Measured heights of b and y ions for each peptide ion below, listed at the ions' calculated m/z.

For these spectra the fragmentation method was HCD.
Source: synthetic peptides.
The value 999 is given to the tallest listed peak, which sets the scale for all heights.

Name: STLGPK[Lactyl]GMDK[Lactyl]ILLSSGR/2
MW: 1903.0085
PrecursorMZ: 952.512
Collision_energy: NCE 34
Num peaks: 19
175.119 258 y1
189.087 190 b2
232.140 155 y2
302.171 40 b3
319.172 284 y3
359.193 63 b4
406.204 999 y4
519.289 550 y5
632.373 687 y6
745.457 318 y7
773.419 68 y13++
945.573 575 y8
1060.600 394 y9
1191.640 214 y10
1248.662 899 y11
1448.778 149 y12
1545.830 139 y13
1585.851 51 b14
1602.852 79 y14

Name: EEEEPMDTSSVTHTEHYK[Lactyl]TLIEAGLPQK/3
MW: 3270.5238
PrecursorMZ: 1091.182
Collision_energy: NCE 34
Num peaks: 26
147.113 44 y1
259.092 389 b2
275.171 60 y2
372.224 999 y3
388.135 114 b3
485.308 50 y4
542.330 72 y5
613.367 110 y6
742.409 125 y7
785.435 29 y13++
855.493 79 y8
900.481 22 y15++
968.578 27 y9
1019.534 34 y17++
1069.625 87 y10
1112.584 51 y19++
1156.100 46 y20++
1206.624 96 y21++
1264.137 110 y22++
1269.741 42 y11
1329.658 51 y23++
1378.184 170 y24++
1432.805 32 y12
1442.705 29 y25++
1698.906 27 y14
1799.954 40 y15

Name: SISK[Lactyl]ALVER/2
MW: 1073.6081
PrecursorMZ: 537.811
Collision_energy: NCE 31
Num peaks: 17
175.119 270 y1
201.123 292 b2
288.155 255 b3
294.179 7 y5++
304.162 117 y2
394.237 45 y6++
403.230 125 y3
437.753 39 y7++
488.271 13 b4
494.295 2 y8++
516.314 240 y4
559.309 13 b5
587.351 533 y5
672.393 15 b6
787.467 132 y6
874.499 999 y7
987.583 3 y8

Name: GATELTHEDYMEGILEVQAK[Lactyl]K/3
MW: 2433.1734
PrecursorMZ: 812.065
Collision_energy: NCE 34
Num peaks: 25
129.066 29 b2
147.113 225 y1
230.114 65 b3
347.229 538 y2
359.156 33 b4
418.266 528 y3
444.263 43 y7++
472.240 38 b5
546.325 433 y4
645.393 694 y5
710.347 62 b7
717.796 98 b13++
774.338 31 b14++
774.436 872 y6
839.389 165 b8
887.520 999 y7
954.416 394 b9
1000.604 94 y8
1057.625 258 y9
1117.480 780 b10
1186.668 134 y10
1248.520 270 b11
1377.563 189 b12
1434.584 774 b13
1547.668 150 b14

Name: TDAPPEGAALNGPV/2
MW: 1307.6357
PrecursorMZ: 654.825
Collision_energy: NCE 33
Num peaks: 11
215.139 999 y2
217.082 469 b2
272.160 285 y3
288.119 162 b3
386.203 120 y4
611.267 63 b6
668.289 79 b7
739.326 149 b8
810.363 90 b9
923.447 573 b10
1021.531 251 y11

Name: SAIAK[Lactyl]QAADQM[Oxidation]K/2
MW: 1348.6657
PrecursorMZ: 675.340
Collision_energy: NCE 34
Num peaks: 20
147.113 359 y1
159.076 296 b2
272.160 999 b3
294.148 252 y2
340.158 40 y6++
343.198 253 b4
407.227 279 b8++
422.207 176 y3
504.245 113 y8++
528.770 135 b10++
537.234 354 y4
543.314 115 b5
608.271 369 y5
679.308 593 y6
807.367 349 y7
928.473 129 b9
1007.483 464 y8
1056.532 65 b10
1078.520 630 y9
1191.604 44 y10

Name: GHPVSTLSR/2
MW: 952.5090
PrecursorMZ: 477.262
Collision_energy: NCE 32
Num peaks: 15
175.119 47 y1
195.088 794 b2
262.151 9 y2
292.140 10 b3
375.235 5 y3
380.222 86 y7++
391.209 11 b4
448.751 6 y8++
476.283 25 y4
478.241 66 b5
563.315 94 y5
579.289 2 b6
662.383 57 y6
692.373 1 b7
759.436 999 y7

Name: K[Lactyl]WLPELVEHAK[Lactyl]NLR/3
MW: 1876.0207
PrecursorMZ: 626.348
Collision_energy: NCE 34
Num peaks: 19
175.119 432 y1
288.203 96 y2
387.203 544 b2
402.246 61 y3
405.733 117 y6++
500.287 183 b3
519.788 60 y8++
576.330 165 y9++
602.362 86 y4
640.852 80 y10++
673.399 311 y5
689.378 999 y11++
745.920 242 y12++
810.458 378 y6
939.501 590 y7
1038.569 303 y8
1151.653 141 y9
1280.696 113 y10
1377.749 94 y11

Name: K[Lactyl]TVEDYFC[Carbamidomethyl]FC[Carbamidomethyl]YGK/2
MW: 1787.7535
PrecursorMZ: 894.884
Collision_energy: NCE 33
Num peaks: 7
147.113 926 y1
204.134 614 y2
302.171 999 b2
367.198 589 y3
401.239 659 b3
645.309 190 b5
1259.486 239 y9

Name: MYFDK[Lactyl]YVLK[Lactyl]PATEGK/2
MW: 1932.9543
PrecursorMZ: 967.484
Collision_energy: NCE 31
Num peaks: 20
147.113 76 y1
204.134 95 y2
295.111 239 b2
333.177 78 y3
434.225 127 y4
442.180 52 b3
505.262 20 y5
510.231 35 b7++
557.206 56 b4
602.314 999 y6
757.323 49 b5
802.430 279 y7
915.515 147 y8
920.386 61 b6
1014.583 158 y9
1019.454 37 b7
1177.646 111 y10
1377.762 17 y11
1492.789 32 y12
1639.858 18 y13